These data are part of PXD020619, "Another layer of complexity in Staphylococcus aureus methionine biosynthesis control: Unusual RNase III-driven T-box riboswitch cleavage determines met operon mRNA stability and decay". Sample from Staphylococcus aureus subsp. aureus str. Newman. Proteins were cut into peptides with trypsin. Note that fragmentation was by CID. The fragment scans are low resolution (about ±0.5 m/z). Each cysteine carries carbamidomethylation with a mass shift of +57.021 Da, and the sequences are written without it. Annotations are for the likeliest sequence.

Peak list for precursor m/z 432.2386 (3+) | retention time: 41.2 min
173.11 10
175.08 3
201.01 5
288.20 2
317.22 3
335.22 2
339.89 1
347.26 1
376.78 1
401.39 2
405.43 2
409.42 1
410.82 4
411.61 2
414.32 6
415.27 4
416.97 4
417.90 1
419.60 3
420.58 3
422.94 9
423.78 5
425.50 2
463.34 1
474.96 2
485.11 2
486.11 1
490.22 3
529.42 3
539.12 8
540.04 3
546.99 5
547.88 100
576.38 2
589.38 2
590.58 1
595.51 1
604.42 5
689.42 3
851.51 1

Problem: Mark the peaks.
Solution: 589.38 (y5+), 490.22 (y8++), 547.88 (y9++), 604.42 (y10++), 201.01 (b2+), 410.82 (b7++), 173.11 (a2+), 288.20 (a3+)

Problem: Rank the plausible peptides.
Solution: SLDKVYNQTVK
Est. probability: 99%